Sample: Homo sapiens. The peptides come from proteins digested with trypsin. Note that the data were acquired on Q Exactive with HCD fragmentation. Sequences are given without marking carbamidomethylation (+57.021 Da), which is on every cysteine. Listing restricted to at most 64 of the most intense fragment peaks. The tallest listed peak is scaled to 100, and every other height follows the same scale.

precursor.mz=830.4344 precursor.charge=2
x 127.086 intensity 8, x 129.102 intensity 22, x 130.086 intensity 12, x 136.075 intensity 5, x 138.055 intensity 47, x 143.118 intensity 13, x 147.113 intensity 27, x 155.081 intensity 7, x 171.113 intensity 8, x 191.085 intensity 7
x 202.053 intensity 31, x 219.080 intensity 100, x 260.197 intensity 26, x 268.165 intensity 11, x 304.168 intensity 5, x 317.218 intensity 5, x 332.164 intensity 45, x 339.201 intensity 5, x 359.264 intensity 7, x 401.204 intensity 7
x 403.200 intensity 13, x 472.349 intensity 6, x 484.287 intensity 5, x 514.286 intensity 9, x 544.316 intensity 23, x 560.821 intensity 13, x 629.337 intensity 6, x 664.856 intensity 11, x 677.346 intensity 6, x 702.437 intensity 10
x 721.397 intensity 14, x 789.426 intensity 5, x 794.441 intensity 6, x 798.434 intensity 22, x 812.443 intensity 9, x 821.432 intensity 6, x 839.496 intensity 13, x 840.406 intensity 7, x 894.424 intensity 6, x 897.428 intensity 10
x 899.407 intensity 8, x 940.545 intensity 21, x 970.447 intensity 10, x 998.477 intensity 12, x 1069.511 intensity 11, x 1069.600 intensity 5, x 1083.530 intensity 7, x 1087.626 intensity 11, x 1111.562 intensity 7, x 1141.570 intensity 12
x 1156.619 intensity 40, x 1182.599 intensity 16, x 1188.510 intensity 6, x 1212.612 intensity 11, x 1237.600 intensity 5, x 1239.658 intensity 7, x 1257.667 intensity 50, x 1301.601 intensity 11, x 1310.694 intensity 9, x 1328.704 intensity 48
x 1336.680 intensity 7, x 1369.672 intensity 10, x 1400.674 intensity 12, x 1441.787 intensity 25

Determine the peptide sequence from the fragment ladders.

Precursor neutral mass is 1658.854 Da (m/z 830.4344, charge state 2+).

y ladder (C-terminus first), start = water + proton (19.018):
y1 147.113: +128.095 = K
y2 260.197: +113.084 = L/I
y3 359.264: +99.067 = V
y4 472.349: +113.085 = L/I
y6 702.437: +230.088 = a gap that may be E + T (this step gives no order)
y7 839.496: +137.059 = H
y8 940.545: +101.049 = T
y10 1156.619: +216.074 = a gap that may be D + T, or E + S (this step gives no order)
y11 1257.667: +101.048 = T
y12 1328.704: +71.037 = A
y13 1441.787: +113.083 = L/I
Between the last y ion and the whole peptide (MH+): 218.07 = a gap that may be A + M(+15.99), or M + S (this step gives no order)

Reading the b ions from the N-terminus, with a proton (1.007) as the start:
b2 219.080: +218.073 = a gap that may be A + M(+15.99), or M + S (this step gives no order)
b3 332.164: +113.084 = L/I
b4 403.200: +71.036 = A
b? 1188.510: +785.310 = an open gap
b? 1301.601: +113.091 = L/I
b? 1400.674: +99.073 = V
(MH+ - H2O) less the final b ion: 241.18 = a gap that may be K + L/I (this step gives no order)

Result: [218.073 Da]LAT[216.074 Da]TH[230.088 Da]LVLK, incomplete where a mass is shown. Read L as L or I.

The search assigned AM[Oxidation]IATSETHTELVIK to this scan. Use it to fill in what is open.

218.073 Da is AM[Oxidation], whose residues add up to 218.073.
216.074 Da is SE, whose residues add up to 216.075.
230.088 Da is TE, whose residues add up to 230.090.
Calculated mass 1658.855 Da; observed 1658.854 Da.

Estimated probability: 99%
Assignments: 129.102 = y1-18, 130.086 = y1-17, 147.113 = y1, 155.081 = b2-64, 191.085 = a2, 219.080 = b2, 260.197 = y2, 268.165 = b3-64, 304.168 = a3, 332.164 = b3, 339.201 = b4-64, 359.264 = y3, 403.200 = b4, 472.349 = y4, 629.337 = y11^2+, 664.856 = y12^2+, 702.437 = y6, 721.397 = y13^2+, 798.434 = precursor-64^2+, 821.432 = precursor-18^2+, 839.496 = y7, 940.545 = y8, 1156.619 = y10, 1188.510 = b11, 1237.600 = b12-64, 1239.658 = y11-18, 1257.667 = y11, 1301.601 = b12, 1310.694 = y12-18, 1328.704 = y12, 1336.680 = b13-64, 1400.674 = b13, 1441.787 = y13